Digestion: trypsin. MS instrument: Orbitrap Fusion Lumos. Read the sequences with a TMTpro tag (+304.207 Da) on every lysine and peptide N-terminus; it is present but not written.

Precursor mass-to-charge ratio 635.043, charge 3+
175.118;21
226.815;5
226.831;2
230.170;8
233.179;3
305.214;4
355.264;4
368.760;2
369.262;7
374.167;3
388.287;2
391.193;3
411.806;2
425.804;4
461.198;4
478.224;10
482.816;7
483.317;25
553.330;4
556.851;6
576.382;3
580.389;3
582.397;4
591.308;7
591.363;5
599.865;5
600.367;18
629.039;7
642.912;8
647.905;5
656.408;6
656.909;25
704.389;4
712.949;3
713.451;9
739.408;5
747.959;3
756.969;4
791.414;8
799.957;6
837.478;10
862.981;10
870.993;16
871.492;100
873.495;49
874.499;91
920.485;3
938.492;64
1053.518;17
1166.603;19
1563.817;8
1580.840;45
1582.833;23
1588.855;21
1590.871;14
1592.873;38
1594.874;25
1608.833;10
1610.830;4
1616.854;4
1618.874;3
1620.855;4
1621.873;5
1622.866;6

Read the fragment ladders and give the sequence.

In neutral form, the 3+ precursor at m/z 635.043 has a mass of 1902.107 Da.

Series: y; read from: C-terminus; start: water plus a proton (19.018):
y1 175.118: +156.100 = R
y3 391.193: +216.075 = a gap consistent with C + L/I, or D + T, or E + S
y4 478.224: +87.031 = S
y5 591.308: +113.084 = L/I
y6 704.389: +113.081 = L/I
y8 938.492: +234.103 = a gap consistent with A + Y, or F + S, or H + P
y9 1053.518: +115.026 = D
y10 1166.603: +113.085 = L/I
From the last y ion up to MH+: 736.51 = K(+304.21) with the terminal +304.21

Reading, N- to C-terminus: KLD[234.103 Da]LLS[216.075 Da]R (unresolved stretches are given as masses). Leu and Ile weigh the same, so both are written L.

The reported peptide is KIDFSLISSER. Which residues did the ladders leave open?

The gap of 234.103 is FS, calculated 234.100.
The gap of 216.075 is SE, calculated 216.075.
The peptide's calculated mass is 1902.107 Da.

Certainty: very strong, 99%
Explained peaks: y1 (175.118) | cleaved tag (305.214) | b1^2+ (369.262) | y3-NH3 (374.167) | y3 (391.193) | b2^2+ (425.804) | y4-NH3 (461.198) | y4 (478.224) | b3^2+ (483.317) | b4^2+ (556.851) | y5 (591.308) | b5-H2O^2+ (591.363) | b5^2+ (600.367) | precursor-H2O^3+ (629.039) | b6-H2O^2+ (647.905) | b6^2+ (656.909) | y6 (704.389) | b7^2+ (713.451) | b8-H2O^2+ (747.959) | b8^2+ (756.969) | y8-H2O (920.485) | y8 (938.492) | y9 (1053.518) | y10 (1166.603)